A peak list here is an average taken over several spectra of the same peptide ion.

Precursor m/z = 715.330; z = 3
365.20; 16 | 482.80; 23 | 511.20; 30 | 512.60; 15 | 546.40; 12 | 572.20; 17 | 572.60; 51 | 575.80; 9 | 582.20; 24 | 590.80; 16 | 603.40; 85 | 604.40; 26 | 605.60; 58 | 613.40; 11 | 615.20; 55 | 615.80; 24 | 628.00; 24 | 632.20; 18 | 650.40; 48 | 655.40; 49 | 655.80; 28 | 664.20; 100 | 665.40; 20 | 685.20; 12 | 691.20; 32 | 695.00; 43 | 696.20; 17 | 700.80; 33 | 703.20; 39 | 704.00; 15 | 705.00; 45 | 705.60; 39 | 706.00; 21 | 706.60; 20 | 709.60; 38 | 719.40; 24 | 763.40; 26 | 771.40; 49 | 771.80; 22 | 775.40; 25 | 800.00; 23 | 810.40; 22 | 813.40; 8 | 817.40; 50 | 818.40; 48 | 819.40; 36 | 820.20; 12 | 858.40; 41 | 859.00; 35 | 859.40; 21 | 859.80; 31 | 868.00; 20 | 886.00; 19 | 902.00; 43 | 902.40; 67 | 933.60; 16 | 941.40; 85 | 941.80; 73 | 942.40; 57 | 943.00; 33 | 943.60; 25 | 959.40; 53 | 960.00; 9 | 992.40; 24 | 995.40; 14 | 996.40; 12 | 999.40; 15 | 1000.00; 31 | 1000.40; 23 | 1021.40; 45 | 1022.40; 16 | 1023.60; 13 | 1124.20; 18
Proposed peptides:
- VYFVHEGYQGM[+15.9949]VDGGDNIK (99%)
Modified residues: oxidation on M11; Calculated monoisotopic mass: 2142.9681 Da; Order taken from the database: V1-Y2, V4-E6, G7-Y8, V12-D13, G15-D16, N17-I18
Fragment annotation:
| m/z | ion |
|---|---|
| 546.40 | y5 |
| 603.40 | y6 |
| 817.40 | y8 |
| 482.80 | y9 2+ |
| 1021.40 | y10 |
| 511.20 | y10 2+ |
| 685.20 | y13 2+ |
| 868.00 | y16 2+ |
| 941.40 | y17 2+ |
| 775.40 | b6 |
| 995.40 | b8 |
| 590.80 | b10 2+ |
| 664.20 | b11 2+ |
| 771.40 | b13 2+ |
| 800.00 | b14 2+ |
| 886.00 | b16 2+ |
| 999.40 | b18 2+ |
| 709.60 | p-H2O 3+ |
| 604.40 | y6 isotope |
| 996.40 | b8 isotope |
| 1022.40 | y10 isotope |

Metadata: Sample organism: Danio rerio. Peptides were fragmented with CID. MS2 resolution: low (0.5 m/z tolerance).